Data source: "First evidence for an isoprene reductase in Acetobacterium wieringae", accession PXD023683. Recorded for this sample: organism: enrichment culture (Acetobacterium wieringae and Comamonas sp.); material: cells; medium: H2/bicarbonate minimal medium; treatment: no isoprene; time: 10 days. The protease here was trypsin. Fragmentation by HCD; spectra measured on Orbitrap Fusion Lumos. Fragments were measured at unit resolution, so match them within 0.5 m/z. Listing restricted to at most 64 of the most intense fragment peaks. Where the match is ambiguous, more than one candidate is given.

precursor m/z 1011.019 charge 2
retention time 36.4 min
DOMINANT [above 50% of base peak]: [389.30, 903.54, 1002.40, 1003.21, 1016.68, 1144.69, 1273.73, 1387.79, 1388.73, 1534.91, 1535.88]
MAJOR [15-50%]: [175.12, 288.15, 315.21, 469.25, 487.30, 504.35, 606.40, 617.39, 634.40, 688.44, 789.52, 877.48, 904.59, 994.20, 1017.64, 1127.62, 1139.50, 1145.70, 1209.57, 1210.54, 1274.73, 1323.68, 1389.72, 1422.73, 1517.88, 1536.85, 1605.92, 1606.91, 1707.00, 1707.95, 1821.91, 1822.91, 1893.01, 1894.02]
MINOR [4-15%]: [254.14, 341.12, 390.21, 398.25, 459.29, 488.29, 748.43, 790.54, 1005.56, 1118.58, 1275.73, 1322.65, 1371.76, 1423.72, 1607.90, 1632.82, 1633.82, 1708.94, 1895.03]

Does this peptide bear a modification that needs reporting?
None to report.

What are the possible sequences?
KADTAFNEQLNTALDTLR
Reliability: firm

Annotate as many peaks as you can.
175.12 is y1; 288.15 is y2; 315.21 is b3; 389.30 is y3; 390.21 is y3+i; 398.25 is b4-H2O; 459.29 is a5; 469.25 is b5-H2O; 487.30 is b5; 488.29 is b5+i; 504.35 is y4; 606.40 is a6; 617.39 is y5 or b6-NH3; 634.40 is b6; 688.44 is y6; 748.43 is b7; 789.52 is y7; 790.54 is y7+i; 877.48 is b8; 903.54 is y8; 904.59 is y8+i; 1002.40 is precursor-H2O(2+); 1005.56 is b9; 1016.68 is y9; 1017.64 is y9+i; 1118.58 is b10; 1127.62 is y10-NH3; 1144.69 is y10; 1145.70 is y10+i; 1273.73 is y11; 1274.73 is y11+i; 1387.79 is y12; 1388.73 is y12+i; 1517.88 is b14; 1534.91 is y13; 1535.88 is y13+i; 1605.92 is y14; 1606.91 is y14+i; 1632.82 is b15; 1633.82 is b15+i; 1707.00 is y15; 1707.95 is y15+i; 1821.91 is y16; 1822.91 is y16+i; 1893.01 is y17; 1894.02 is y17+i

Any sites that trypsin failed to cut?
Missed cleavages: 1; C-terminal to K1.